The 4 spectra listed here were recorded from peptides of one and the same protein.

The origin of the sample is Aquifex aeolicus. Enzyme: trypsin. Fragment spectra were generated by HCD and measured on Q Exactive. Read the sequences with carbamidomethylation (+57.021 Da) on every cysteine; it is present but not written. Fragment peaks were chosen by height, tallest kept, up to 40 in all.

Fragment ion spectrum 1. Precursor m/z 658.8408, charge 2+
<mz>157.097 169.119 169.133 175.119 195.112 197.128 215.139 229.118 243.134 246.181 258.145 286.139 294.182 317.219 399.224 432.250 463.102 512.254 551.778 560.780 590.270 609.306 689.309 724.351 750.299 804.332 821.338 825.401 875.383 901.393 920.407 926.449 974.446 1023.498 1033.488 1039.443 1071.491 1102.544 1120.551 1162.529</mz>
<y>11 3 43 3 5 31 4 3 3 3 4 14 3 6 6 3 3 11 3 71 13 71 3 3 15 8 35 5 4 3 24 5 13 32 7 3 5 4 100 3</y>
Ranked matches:
1. VPPPTTYEDAVK	99%
Matched peaks: 169.133 a2 | 195.112 int. PP | 197.128 b2 | 246.181 y2 | 286.139 int. DAV | 294.182 b3 | 317.219 y3 | 432.250 y4 | 512.254 y9++ | 551.778 y10-H2O++ | 560.780 y10++ | 609.306 y11++ | 724.351 y6 | 825.401 y7 | 926.449 y8 | 1023.498 y9 | 1071.491 b10 | 1102.544 y10-H2O | 1120.551 y10

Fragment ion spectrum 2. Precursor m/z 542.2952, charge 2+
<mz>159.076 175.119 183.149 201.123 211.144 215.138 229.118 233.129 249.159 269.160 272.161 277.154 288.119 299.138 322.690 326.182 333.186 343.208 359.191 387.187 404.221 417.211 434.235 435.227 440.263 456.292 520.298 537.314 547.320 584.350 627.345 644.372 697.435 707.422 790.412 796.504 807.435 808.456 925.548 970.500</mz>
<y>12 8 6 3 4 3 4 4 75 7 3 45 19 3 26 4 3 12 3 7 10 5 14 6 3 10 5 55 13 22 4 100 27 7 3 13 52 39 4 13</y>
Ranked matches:
1. IYYPLTTGR	99%
Matched peaks: 159.076 int. TG | 175.119 y1 | 183.149 int. PL-CO | 211.144 int. PL | 215.138 int. LT | 249.159 a2 | 277.154 b2 | 322.690 y6++ | 333.186 y3 | 404.221 y7++ | 417.211 y4-NH3 | 434.235 y4 | 547.320 y5 | 627.345 y6-NH3 | 644.372 y6 | 790.412 y7-NH3 | 807.435 y7 | 970.500 y8

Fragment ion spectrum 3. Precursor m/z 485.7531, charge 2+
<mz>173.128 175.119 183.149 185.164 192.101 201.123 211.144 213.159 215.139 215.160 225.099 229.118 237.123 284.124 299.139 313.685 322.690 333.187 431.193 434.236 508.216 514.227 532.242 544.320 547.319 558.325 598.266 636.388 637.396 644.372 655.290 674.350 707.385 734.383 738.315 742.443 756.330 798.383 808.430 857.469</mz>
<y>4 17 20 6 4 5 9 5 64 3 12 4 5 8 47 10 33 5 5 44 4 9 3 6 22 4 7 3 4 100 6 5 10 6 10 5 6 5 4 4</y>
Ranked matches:
1. YYPLTTGR	99%
Matched peaks: 175.119 y1 | 183.149 int. PL-CO | 211.144 int. PL | 215.139 int. LT | 299.139 a2 | 313.685 y6-H2O++ | 322.690 y6++ | 333.187 y3 | 434.236 y4 | 547.319 y5 | 644.372 y6

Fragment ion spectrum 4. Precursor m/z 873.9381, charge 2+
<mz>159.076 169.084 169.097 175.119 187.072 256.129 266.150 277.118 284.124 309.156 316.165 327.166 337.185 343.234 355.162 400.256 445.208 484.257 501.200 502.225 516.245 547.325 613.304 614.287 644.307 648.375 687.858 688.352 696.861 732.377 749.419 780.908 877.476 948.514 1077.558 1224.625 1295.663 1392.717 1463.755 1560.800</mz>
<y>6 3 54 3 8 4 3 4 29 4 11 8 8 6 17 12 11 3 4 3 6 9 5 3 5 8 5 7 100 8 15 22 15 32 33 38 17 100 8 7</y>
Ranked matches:
1. GEPAPAFEAQTTFGPVK	99%
Matched peaks: 159.076 a2 | 169.097 int. PA | 187.072 b2 | 256.129 a3 | 266.150 int. PAP | 277.118 int. FE | 284.124 b3 | 316.165 int. PAF | 327.166 a4 | 337.185 int. PAPA | 343.234 y3 | 355.162 b4 | 400.256 y4 | 445.208 int. PAFE | 484.257 int. PAPAF | 516.245 int. PAFEA | 547.325 y5 | 644.307 int. PAFEAQ | 648.375 y6 | 687.858 y13-H2O++ | 688.352 y13-NH3++ | 696.861 y13++ | 732.377 y14++ | 749.419 y7 | 780.908 y15++ | 877.476 y8 | 948.514 y9 | 1077.558 y10 | 1224.625 y11 | 1295.663 y12 | 1392.717 y13 | 1463.755 y14 | 1560.800 y15

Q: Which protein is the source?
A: Peroxiredoxin (aq_858, O67024).

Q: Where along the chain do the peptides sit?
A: GEPAPAFEAQTTFGPVK (10-26), IYYPLTTGR (141-149), YYPLTTGR (142-149), VPPPTTYEDAVK (193-204).

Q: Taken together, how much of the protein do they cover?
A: They account for 38 of the protein's 222 residues (17%).